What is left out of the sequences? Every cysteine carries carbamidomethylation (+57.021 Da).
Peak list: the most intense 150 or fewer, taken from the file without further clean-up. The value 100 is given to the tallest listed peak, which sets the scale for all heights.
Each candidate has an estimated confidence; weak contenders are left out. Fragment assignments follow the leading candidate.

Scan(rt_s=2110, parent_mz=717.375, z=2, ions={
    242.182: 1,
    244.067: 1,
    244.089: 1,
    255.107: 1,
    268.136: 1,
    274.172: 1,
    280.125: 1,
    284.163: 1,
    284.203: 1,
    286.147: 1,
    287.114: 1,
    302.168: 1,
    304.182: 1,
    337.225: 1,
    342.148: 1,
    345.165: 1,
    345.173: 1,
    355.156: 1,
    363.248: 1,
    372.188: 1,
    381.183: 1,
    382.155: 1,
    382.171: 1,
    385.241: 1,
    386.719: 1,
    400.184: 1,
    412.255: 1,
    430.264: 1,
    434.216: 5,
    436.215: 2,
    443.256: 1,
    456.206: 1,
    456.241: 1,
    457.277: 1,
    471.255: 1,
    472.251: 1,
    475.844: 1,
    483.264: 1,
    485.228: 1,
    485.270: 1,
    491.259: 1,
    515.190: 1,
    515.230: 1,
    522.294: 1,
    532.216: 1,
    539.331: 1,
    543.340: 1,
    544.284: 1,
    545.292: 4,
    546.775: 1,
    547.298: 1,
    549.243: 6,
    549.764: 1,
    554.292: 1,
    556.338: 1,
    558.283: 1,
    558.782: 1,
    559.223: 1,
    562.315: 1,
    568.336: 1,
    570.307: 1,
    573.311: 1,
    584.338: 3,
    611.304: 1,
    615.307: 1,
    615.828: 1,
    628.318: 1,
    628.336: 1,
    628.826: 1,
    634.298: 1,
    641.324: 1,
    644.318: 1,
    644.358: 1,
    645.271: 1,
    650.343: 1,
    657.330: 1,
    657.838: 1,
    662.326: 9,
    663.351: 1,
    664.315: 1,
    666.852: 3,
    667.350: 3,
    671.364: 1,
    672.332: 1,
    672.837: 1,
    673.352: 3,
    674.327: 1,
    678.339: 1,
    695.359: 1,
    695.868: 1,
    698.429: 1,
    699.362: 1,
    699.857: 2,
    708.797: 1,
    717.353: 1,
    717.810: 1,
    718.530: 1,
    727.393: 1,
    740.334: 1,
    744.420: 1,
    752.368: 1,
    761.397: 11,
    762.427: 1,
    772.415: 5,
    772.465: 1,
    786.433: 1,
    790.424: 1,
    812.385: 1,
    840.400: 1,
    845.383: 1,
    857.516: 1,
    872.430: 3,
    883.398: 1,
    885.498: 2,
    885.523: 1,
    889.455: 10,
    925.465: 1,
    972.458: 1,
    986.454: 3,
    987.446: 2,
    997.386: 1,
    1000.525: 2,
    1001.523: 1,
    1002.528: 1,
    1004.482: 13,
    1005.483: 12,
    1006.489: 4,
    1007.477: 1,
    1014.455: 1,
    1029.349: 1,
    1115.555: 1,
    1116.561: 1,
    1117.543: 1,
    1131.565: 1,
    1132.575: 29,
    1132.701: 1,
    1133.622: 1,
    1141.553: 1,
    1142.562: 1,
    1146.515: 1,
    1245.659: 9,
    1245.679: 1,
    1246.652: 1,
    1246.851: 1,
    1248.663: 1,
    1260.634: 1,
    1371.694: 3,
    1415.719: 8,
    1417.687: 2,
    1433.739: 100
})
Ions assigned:
434.216	y(3)
549.243	y(4)
662.326	y(5)
761.397	y(6)
889.455	y(7)
1004.482	y(8)
1132.575	y(9)
1245.659	y(10)
666.852	y(11)^2+
302.168	b(3)
430.264	b(4)
545.292	b(5)
673.352	b(6)
772.415	b(7)
885.498	b(8)
443.256	b(8)^2+
1000.525	b(9)
1131.565	b(10)
286.147	y(2)-NH3
532.216	y(4)-NH3
644.318	y(5)-H2O
872.430	y(7)-NH3
1115.555	y(9)-NH3
558.283	y(9)-NH3^2+
284.163	b(3)-H2O
412.255	b(4)-H2O
274.172	a(3)
744.420	a(7)
1433.739	prec
372.188	internal-KDQ
456.241	internal-DQVI
471.255	internal-KDQV
485.270	internal-IKDQ
558.782	y(9)-NH3^2+ isotope
667.350	y(11)^2+ isotope
1001.523	b(9) isotope
1002.528	b(9) 2nd isotope
1005.483	y(8) isotope
1006.489	y(8) 2nd isotope
1116.561	y(9)-NH3 isotope
1246.652	y(10) isotope
Best candidate: TSIKDQVIDMQR
Estimated confidence: 99%
PTMs: none
Formula: C59H104N18O21S
Matched intensity: 77%
Cleavages seen: 10 of 11
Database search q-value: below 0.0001
Source protein: Fibrinogen alpha chain (LOC106578169, A0A1S3N9Y0)
Residues: 154-165
Precursor neutral mass: 1432.735 Da

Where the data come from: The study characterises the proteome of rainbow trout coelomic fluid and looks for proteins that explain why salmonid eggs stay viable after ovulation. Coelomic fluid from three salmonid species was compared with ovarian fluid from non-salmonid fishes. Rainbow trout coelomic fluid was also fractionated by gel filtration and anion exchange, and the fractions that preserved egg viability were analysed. Cleaved with trypsin. Data were collected on timsTOF Pro.